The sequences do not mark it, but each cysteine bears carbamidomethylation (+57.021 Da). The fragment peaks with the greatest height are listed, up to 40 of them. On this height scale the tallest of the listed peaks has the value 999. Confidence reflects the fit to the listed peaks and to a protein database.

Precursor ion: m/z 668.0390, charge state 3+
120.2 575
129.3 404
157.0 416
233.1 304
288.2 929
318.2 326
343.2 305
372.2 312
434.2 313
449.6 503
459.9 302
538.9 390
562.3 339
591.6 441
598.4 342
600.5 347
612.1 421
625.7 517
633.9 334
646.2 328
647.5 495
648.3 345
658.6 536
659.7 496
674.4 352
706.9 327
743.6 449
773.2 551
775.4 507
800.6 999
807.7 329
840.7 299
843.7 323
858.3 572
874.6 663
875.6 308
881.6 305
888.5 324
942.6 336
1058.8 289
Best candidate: GFIAKGELQALVEKDDLR (prob. 99%)
PTMs: none; Molecular formula: C89H148N24O28; Explained intensity: 41%; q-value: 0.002; Protein match: Transaldolase (tal, A0AAX3WE21); Protein positions: 23-40; Taxon: Methylorubrum extorquens; Neutral mass: 2001.095 Da; Residues the ladder does not order: G1-I3, G6-E7, L8-Q9, A10-L11, K14-D15, L17-R18
Peak labels: imm(F) 120.2; y2 288.2; b3 318.2; y11^3 434.2; y14^3 538.9; y5 646.2; y13^2 743.6; y6 775.4; b15^2 800.6; y14^2 807.7; b16^2 858.3; y7 874.6; y7 iso1 875.6; y9 1058.8

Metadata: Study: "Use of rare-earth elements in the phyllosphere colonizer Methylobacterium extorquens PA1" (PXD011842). organism=Methylorubrum extorquens PA1. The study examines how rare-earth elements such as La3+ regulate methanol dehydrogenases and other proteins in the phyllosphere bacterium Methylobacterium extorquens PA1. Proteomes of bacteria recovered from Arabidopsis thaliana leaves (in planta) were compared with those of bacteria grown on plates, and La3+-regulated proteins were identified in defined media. The sample: strain: PA1; material: bacterial cells; setting: in planta (Arabidopsis thaliana phyllosphere). Protease for the digest: trypsin. These are HCD spectra acquired on Orbitrap Fusion. Fragment masses are of low resolution, good to about 0.5 m/z.